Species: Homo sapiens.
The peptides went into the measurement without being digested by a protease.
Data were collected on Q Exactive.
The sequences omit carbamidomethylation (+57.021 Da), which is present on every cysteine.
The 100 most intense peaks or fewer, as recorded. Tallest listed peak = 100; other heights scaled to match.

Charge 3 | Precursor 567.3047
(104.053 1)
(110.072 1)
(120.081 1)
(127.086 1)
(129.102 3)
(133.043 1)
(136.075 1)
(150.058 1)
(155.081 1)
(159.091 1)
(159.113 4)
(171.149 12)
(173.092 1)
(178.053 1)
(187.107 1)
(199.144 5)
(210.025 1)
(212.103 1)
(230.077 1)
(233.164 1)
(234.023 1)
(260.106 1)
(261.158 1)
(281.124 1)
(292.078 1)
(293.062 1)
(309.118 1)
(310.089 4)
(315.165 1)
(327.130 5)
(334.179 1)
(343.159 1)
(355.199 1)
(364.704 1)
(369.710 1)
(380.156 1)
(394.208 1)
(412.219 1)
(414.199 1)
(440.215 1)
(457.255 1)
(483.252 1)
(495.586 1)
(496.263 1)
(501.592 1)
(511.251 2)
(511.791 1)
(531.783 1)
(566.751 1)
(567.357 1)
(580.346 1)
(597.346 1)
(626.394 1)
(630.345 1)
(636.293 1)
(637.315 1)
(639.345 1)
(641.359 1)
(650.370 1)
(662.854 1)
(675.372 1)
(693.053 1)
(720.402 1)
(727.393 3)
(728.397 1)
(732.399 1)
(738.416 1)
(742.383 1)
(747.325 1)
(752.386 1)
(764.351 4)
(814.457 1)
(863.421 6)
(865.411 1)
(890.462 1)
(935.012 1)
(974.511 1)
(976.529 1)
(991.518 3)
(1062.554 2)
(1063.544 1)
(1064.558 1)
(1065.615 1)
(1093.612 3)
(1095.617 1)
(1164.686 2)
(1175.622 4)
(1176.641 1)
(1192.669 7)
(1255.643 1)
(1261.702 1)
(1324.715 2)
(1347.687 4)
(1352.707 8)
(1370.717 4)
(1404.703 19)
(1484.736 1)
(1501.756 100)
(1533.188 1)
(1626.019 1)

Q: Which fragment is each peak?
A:
* 104.053 = immonium M
* 127.086 = int PG-CO
* 133.043 = immonium C(cam)
* 150.058 = y1
* 155.081 = int PG
* 171.149 = a2
* 199.144 = b2
* 212.103 = int PGG
* 230.077 = int GGD
* 260.106 = int VC
* 292.078 = y2-H2O
* 310.089 = y2
* 327.130 = int PGGD
* 343.159 = int GGDL
* 440.215 = int PGGDL
* 496.263 = y8++
* 511.251 = int PGGDLA
* 531.783 = y9++
* 636.293 = y5
* 742.383 = y14-H2O++
* 747.325 = y6-NH3
* 764.351 = y6
* 863.421 = y7
* 991.518 = y8
* 1062.554 = y9
* 1347.687 = y12
* 1404.703 = y13
* 1484.736 = y14-NH3
* 1501.756 = y14

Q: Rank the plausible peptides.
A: VVPGGDLAKVQRAVCM [firm]

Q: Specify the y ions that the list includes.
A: y1, y2, y5, y6, y7, y8, y9, y12, y13 and y14.

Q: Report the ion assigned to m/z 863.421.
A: The peak at m/z 863.421 is the ion y7, which here means the last 7 residues (VQRAVCM), charge 1+.

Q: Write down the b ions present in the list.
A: b2.

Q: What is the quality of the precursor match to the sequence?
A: Referenced to the computed m/z of 567.3043, the error is +0.8 ppm.